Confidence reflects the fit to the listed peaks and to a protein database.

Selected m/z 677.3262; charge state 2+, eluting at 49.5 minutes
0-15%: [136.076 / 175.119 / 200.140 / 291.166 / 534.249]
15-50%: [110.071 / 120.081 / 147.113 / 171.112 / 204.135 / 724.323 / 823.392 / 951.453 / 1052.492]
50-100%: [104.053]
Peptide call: LGMTQVW(kyn)NESGK, 90%
Calculated mass: 1352.6395 Da
Error: -1.2 ppm
Matched intensity: 75%
Backbone bonds with an ion: 9 of 11
From protein: Large ribosomal subunit protein uL3 (rplC, A0AAJ5V914)
Location: 17-28
Observed mass: 1352.638 Da
Assigned peaks:
mz,ion
147.11,y(1)
204.14,y(2)
291.17,y(3)
534.25,y(5)
724.32,y(6)
823.39,y(7)
951.45,y(8)
1052.49,y(9)
171.11,b(2)
104.05,immonium M

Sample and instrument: Organism: Microbacterium sp. Sample conditions: strain: HG3. The proteins had been digested by trypsin. The mass spectrometer was Q Exactive HF.